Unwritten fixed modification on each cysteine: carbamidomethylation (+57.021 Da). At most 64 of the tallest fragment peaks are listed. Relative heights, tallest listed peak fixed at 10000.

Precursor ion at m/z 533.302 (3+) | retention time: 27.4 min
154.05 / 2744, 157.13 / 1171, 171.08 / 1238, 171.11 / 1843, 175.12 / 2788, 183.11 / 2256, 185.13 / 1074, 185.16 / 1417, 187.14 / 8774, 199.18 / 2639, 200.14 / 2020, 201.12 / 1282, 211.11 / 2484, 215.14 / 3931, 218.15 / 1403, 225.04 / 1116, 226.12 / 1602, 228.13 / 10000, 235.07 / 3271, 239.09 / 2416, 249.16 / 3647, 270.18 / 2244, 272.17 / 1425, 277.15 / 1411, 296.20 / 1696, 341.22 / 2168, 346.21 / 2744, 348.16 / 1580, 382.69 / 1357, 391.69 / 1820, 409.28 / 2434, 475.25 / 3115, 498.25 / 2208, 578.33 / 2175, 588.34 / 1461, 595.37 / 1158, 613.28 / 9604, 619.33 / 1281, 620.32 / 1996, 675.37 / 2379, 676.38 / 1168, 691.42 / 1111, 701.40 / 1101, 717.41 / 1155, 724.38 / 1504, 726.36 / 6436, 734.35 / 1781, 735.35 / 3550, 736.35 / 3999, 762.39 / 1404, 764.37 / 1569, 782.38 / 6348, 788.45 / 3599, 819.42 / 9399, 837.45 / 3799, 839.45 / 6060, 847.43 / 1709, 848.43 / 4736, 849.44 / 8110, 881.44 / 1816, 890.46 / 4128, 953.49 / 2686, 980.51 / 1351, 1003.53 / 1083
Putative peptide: QKLPQLAGSSIEGAAK (99%)
PTMs: none | Elemental formula: C69H120N20O23 | Monoisotopic mass: 1596.8835 Da | Explained intensity: 18% | Bonds covered: 9 of 15 | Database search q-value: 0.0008 | Order not shown by the fragments: Q1-Q5, G13-A14, A15-K16
Identified fragments: y2-18 at 200.14; y2-17 at 201.12; y2 at 218.15; y4 at 346.21; y5 at 475.25; b5-17 at 578.33; y6 at 588.34; y7 at 675.37; b6-17 at 691.42; y8 at 762.39; y9 at 819.42; y10 at 890.46; y11 at 1003.53

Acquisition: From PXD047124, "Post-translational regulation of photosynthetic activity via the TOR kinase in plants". In terms of species, the sample is from Nicotiana benthamiana. Experimental condition: material: leaf; treatment: biotin labelling; time: 30 min; extract: streptavidin enrichment of biotinylated proteins. Digestion of the proteins employed trypsin. Spectra were acquired by HCD fragmentation; the instrument was Q Exactive.